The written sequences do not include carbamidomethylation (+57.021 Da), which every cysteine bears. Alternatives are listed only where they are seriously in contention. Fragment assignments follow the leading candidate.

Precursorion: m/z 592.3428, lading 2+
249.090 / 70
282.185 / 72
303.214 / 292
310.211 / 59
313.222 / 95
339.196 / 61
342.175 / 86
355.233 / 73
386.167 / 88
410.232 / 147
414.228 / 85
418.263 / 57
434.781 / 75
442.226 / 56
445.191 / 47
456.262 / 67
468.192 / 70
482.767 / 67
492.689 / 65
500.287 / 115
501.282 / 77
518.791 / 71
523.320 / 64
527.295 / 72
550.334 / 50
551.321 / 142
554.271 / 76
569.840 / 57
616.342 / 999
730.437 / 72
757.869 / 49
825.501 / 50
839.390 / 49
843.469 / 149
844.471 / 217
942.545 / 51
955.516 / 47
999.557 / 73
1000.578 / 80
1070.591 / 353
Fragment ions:
ion	m/z
y2	303.214
y9++	500.287
y4-H2O	501.282
y10-NH3++	527.295
b6-H2O	550.334
b6-NH3	551.321
y5	616.342
y7	843.469
y8	942.545
y9	999.557
y10	1070.591
Possible identities:
  IAGVNIPTN(+0.98)KR, probability 95%
Modified residues: deamidation on N9; Molecular formula: C51H90N16O16; Calculated mass: 1182.6721 Da; Source protein: Small ribosomal subunit protein uS13 (rpsM, B8H4F6); Observed mass: 1182.671 Da

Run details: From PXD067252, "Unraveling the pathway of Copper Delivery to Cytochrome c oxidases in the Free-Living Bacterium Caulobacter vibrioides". The sample analysed here came from Caulobacter vibrioides NA1000. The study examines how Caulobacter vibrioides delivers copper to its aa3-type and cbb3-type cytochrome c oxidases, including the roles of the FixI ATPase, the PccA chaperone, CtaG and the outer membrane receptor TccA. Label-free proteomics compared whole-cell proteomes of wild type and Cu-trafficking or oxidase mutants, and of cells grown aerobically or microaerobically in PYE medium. Recorded for this sample: strain: NA1000; material: whole cells. The protein sample was treated with trypsin for digestion. The peptides were measured on timsTOF Pro.